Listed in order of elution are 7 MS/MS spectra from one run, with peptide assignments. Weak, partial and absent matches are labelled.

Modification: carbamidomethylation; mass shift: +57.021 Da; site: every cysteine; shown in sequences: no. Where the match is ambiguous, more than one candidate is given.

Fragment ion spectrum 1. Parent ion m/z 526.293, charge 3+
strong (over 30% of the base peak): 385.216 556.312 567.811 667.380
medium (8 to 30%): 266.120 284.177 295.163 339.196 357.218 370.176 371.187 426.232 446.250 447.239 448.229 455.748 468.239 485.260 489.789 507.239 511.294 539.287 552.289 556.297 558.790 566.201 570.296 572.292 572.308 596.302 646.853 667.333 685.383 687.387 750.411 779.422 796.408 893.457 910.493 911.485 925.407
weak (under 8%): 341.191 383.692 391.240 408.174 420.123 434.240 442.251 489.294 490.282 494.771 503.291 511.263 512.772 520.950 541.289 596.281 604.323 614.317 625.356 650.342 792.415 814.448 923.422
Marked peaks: 572.292 [y5]; 685.383 [y6]; 910.493 [y8]; 455.748 [y8++]; 385.216 [b3]; 539.287 [b5]; 667.380 [b6]; 503.291 [b9++]; 567.811 [b10++]; 426.232 [y4-NH3]; 796.408 [y7-NH3]; 893.457 [y8-NH3]; 447.239 [y8-NH3++]; 357.218 [a3]; 511.294 [a5]; 371.187 [QLE internal]; 468.239 [PQLE internal]; 596.302 [PQLEQ internal]; 667.333 [PQLEQA internal]
First choice: REVPGKPQLEQAPK
Posterior probability: 90%
Other possibilities: -
Modified residues: none
Share of listed intensity explained: 44%
Residues whose order the peaks leave open: R1-V3, P4-G5, P7-Q8, Q11-K14

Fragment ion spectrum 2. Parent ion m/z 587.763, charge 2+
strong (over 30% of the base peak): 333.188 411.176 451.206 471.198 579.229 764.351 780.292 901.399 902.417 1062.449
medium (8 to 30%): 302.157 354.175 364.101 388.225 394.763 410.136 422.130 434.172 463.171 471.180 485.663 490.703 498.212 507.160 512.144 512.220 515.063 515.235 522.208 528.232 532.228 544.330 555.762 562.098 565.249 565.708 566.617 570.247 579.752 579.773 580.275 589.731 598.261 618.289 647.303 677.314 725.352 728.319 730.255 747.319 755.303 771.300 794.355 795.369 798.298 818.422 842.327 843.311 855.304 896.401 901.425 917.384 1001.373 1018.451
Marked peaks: 333.188 [y2]; 677.314 [y5]; 764.351 [y6]; 901.399 [y7]; 451.206 [y7++]; 411.176 [b3]; 498.212 [b4]; 842.327 [b7]; 747.319 [y6-NH3]; 522.208 [y8-H2O++]
First choice: LCHSSQEWK
Posterior probability: 95%
Other possibilities: -
Modified residues: only the fixed ones
Share of listed intensity explained: 28%
Residues whose order the peaks leave open: L1-C2, S5-E7, W8-K9

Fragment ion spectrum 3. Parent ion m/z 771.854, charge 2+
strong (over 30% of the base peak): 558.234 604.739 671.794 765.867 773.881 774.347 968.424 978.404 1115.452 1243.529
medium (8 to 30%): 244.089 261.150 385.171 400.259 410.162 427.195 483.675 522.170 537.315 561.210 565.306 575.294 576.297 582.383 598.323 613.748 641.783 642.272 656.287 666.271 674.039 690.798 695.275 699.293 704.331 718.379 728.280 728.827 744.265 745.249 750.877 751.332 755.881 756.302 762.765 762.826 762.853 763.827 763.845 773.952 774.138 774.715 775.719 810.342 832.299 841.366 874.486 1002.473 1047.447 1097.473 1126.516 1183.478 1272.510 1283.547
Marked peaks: 261.150 [y2]; 575.294 [y4]; 704.331 [y5]; 978.404 [y7]; 1115.452 [y8]; 558.234 [y8++]; 1243.529 [y9]; 671.794 [y10++]; 565.306 [b5]; 968.424 [b8]; 641.783 [b10++]; 1097.473 [y8-H2O]; 613.748 [y9-NH3++]; 537.315 [a5]; 762.853 [precursor-H2O++]
First choice: SLVQHCNEWQNK
Posterior probability: 99%
Other possibilities: -
Modified residues: only the fixed ones
Share of listed intensity explained: 30%
Residues whose order the peaks leave open: S1-L2, C6-N7, W9-Q10, N11-K12

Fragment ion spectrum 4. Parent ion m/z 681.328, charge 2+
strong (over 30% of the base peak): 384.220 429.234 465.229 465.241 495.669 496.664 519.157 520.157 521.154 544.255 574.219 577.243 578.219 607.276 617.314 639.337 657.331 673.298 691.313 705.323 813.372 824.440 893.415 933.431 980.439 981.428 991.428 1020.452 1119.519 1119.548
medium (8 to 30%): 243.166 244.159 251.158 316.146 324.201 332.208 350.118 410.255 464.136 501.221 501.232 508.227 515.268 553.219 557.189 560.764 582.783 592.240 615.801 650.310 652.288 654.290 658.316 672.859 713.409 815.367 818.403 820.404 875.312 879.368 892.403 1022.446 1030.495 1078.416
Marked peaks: 705.323 [y6]; 818.403 [y7]; 933.431 [y8]; 1119.548 [y10]; 429.234 [b4]; 544.255 [b5]; 657.331 [b6]; 639.337 [b6-H2O]
First choice: LESVDLQSSRNN
Posterior probability: 70%
Other possibilities: -

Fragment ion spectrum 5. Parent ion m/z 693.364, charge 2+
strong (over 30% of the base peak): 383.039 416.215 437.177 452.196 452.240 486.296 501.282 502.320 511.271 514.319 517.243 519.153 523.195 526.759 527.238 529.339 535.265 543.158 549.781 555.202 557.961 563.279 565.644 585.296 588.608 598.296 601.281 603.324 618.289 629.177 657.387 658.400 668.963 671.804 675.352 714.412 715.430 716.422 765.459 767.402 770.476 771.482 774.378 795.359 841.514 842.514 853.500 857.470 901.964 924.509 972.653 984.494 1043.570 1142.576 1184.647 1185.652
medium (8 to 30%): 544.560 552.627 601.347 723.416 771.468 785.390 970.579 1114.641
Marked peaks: 601.347 [y5]; 714.412 [y6]; 1043.570 [y9]; 1114.641 [y10]; 1185.652 [y11]; 785.390 [b8]; 984.494 [b10]; 924.509 [y8-H2O]; 767.402 [b8-H2O]
First choice: EAAATDLLQAVQR
Posterior probability: 55%
Other possibilities: -

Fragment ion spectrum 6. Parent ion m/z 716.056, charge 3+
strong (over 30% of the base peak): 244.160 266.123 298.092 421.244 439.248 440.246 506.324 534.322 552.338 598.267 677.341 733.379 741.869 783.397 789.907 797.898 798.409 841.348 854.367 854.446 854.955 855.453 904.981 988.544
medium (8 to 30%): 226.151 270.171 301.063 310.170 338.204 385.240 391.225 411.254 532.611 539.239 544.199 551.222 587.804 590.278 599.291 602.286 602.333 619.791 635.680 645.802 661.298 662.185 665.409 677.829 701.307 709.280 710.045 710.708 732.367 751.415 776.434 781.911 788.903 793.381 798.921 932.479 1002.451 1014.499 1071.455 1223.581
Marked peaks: 244.160 [y2]; 932.479 [y9]; 599.291 [y11++]; 677.341 [y13++]; 797.898 [y15++]; 854.446 [y16++]; 904.981 [y17++]; 338.204 [b3]; 439.248 [b4]; 552.338 [b5]; 665.409 [b6]; 226.151 [y2-H2O]; 732.367 [y14-H2O++]; 788.903 [y15-H2O++]; 421.244 [b4-H2O]; 534.322 [b5-H2O]; 776.434 [b7-NH3]; 411.254 [a4]; 710.045 [precursor-H2O+++]; 854.955 [y16++ iso1]; 855.453 [y16++ iso2]
First choice: (-18.01)-EILTLLQGVHQGAGFQDIPK
Posterior probability: 40%
Other possibilities: -

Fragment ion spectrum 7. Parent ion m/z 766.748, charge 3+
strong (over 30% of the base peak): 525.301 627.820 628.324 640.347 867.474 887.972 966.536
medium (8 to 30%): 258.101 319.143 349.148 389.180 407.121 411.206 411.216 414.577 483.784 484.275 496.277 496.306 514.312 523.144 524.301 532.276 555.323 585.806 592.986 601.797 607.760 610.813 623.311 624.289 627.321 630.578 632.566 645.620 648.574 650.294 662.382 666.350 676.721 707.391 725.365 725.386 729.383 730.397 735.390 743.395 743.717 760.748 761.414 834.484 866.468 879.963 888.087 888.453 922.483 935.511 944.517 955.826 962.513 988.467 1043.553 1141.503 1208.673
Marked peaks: 640.347 [y5]; 867.474 [y7]; 966.536 [y8]; 483.784 [y8++]; 1208.673 [y10]; 887.972 [y15++]; 944.517 [y16++]; 1043.553 [y18++]; 411.216 [b4]; 524.301 [b5]; 735.390 [b7]; 834.484 [b8]; 962.513 [b9]; 623.311 [y5-NH3]; 935.511 [y16-H2O++]; 496.306 [a5]; 760.748 [precursor-H2O+++]
First choice: LVT(-18.01)DLPNVQQEIVNIHNTLR
Posterior probability: 55%
Other possibilities: LVTD(-18.01)LPNVQQEIVNIHNTLR (prob. 35%)
These differ only in where the modification sits.

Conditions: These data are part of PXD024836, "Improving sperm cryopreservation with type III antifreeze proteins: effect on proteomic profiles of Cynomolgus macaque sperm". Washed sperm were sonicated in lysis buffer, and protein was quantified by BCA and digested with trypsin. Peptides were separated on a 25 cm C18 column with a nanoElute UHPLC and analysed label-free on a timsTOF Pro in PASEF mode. Sample details: organism: Macaca fascicularis; material: sperm. Digestion: trypsin. Instrument used: timsTOF Pro.